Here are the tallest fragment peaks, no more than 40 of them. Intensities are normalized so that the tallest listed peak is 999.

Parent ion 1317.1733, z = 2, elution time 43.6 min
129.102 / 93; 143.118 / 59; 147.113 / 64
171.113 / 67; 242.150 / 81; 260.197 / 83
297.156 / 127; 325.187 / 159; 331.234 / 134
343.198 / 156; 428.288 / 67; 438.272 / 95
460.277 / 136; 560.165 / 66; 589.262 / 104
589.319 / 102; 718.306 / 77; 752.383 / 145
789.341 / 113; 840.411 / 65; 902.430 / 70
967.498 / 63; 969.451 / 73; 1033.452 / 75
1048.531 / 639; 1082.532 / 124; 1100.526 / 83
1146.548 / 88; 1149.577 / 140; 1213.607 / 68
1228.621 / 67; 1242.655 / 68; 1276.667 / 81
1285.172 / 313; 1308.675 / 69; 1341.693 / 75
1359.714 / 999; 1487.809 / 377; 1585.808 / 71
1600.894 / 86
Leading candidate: GLATLEDGM[+15.9949]EIKPLTPAQYEEALK 0.99
Chemical formula: C116H189N27O40S; Precursor mass error: +0.6 ppm; Matched intensity: 85%; Cleavages seen: 15 of 23; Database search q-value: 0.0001; Neutral mass: 2632.332 Da; Order taken from the database: G1-L2, L5-D7, G8-E10, P13-L14, P16-Q18
Identified fragments: y(1)-H2O = 129.10, a(2) = 143.12, y(1) = 147.11, b(2) = 171.11, b(3) = 242.15, y(2) = 260.20, internal-PAQ = 297.16, b(4)-H2O = 325.19, y(3) = 331.23, b(4) = 343.20, b(5)-H2O = 438.27, y(4) = 460.28, internal-PAQYE = 589.26, y(5) = 589.32, internal-PAQYEE = 718.31, y(6) = 752.38, b(9)-CH4SO = 840.41, y(17)++ = 967.50, b(10)-CH4SO = 969.45, b(10) = 1033.45, y(9) = 1048.53, b(11)-CH4SO = 1082.53, y(10) = 1149.58, parent-CH4SO++ = 1285.17, y(12)-H2O = 1341.69, y(12) = 1359.71, y(13) = 1487.81, b(15) = 1585.81, y(14) = 1600.89

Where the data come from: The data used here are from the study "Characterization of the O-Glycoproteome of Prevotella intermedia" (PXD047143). The analysed material came from Prevotella intermedia ATCC 25611 = DSM 20706. Recorded for this sample: strain: ATCC 25611. The sample was digested using trypsin. Recorded on Orbitrap Fusion Lumos.